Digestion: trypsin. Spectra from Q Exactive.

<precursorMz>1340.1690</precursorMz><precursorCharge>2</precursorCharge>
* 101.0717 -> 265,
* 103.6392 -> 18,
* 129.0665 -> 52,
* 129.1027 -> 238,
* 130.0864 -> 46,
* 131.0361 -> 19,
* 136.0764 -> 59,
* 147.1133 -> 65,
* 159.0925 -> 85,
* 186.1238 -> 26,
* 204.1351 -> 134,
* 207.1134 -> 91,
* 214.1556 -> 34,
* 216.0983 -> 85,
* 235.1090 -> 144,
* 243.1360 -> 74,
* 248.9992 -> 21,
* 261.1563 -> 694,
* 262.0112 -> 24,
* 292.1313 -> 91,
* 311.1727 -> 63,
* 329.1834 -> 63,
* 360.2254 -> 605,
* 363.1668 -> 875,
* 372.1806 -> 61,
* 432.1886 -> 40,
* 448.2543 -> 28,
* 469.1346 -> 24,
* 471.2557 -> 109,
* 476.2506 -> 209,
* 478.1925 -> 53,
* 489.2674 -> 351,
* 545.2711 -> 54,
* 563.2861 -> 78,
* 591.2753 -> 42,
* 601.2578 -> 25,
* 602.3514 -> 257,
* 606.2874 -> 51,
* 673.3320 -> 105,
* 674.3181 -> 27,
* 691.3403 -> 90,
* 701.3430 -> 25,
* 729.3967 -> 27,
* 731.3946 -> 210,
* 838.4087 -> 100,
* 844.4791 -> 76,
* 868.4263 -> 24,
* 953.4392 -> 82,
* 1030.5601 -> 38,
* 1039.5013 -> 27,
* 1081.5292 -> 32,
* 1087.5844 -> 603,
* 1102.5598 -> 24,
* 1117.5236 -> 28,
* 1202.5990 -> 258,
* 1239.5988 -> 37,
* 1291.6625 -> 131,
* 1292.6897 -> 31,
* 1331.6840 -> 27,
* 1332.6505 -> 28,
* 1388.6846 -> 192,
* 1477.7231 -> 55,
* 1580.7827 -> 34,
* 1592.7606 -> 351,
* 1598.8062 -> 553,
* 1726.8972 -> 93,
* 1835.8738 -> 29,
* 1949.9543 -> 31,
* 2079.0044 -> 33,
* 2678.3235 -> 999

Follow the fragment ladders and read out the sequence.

At charge 2+, a precursor m/z of 1340.1690 gives a neutral mass of 2678.323 Da.

With water plus a proton (19.018) as the starting point, the y ladder from the C-terminus reads:
y1 147.1133: +128.0955 = K
y2 204.1351: +57.0218 = G
y3 261.1563: +57.0212 = G
y4 360.2254: +99.0691 = V
y5 489.2674: +129.0420 = E
y6 602.3514: +113.0840 = L/I
y7 731.3946: +129.0432 = E
y8 844.4791: +113.0845 = L/I
y9 1030.5601: +186.0810 = W
y10 1087.5844: +57.0243 = G
y11 1202.5990: +115.0146 = a mass that would fit D
y(n) 1598.8062: +396.2072 = a stretch that the mass alone does not identify
y(n) 1726.8972: +128.0910 = K
Between the last y ion and the whole peptide (MH+): 952.43 = a stretch that the mass alone does not identify

The b series is read from the N-terminus and starts from a proton (1.007):
b2 235.1090: +234.1017 = a gap that could be A + Y, or F + S, or H + P
b3 363.1668: +128.0578 = Q
b4 476.2506: +113.0838 = L/I
b5 563.2861: +87.0355 = S
b6 691.3403: +128.0542 = Q
b7 838.4087: +147.0684 = F
b8 953.4392: +115.0305 = D
b9 1081.5292: +128.0900 = K
b11 1291.6625: +210.1333 = a gap that could be L/I + P
b(n) 1477.7231: +186.0606 = a gap that could be W, or A + D, or E + G
b(n) 1592.7606: +115.0375 = a mass that would fit D
b(n) 1835.8738: +243.1132 = a gap that could be D + K, or G + W, or R + S

What the steps support is {234.1017}QLSQFDK{210.1333}{186.0606}{115.0375}GWLELEVGGK; they leave the rest open. L = Leu or Ile.

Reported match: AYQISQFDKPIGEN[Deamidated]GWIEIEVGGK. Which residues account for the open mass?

234.1017 Da is AY, whose residues add up to 234.100.
210.1333 Da is PI, whose residues add up to 210.137.
186.0606 Da is GE, whose residues add up to 186.064.
115.0375 Da is N[Deamidated], whose residues add up to 115.027.
Its calculated mass is 2678.323 Da, and the precursor gives 2678.323.

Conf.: firm
Interpreted peaks:
  363.1668 b3
  261.1563 y3
  360.2254 y4
  1087.5844 y10
  1598.8062 y15
  489.2674 y5
  1592.7606 b14
  101.0717 imm. Q
  1202.5990 y11
  602.3514 y6
  129.1027 y1-H2O
  731.3946 y7
  476.2506 b4
  1388.6846 y13
  235.1090 b2
  204.1351 y2
  1291.6625 b11
  471.2557 y5-H2O
  673.3320 b6-H2O
  838.4087 b7
  1726.8972 y16
  207.1134 a2
  292.1313 int. YQ
  691.3403 b6
  216.0983 int. SQ
  159.0925 imm. W
  953.4392 b8
  563.2861 b5
  844.4791 y8
  243.1360 int. IE
  147.1133 y1
  311.1727 int. QIS-H2O
  329.1834 int. QIS
  136.0764 imm. Y
  1477.7231 b13
  545.2711 b5-H2O
  478.1925 int. SQFD
  130.0864 y1-NH3
  1030.5601 y9
  1580.7827 y15-H2O
  1081.5292 b9
  1835.8738 b16
  448.2543 a4
  1039.5013 b18 2+
  1331.6840 b12-NH3
  674.3181 b6-NH3
  186.1238 y2-H2O
  1102.5598 y20 2+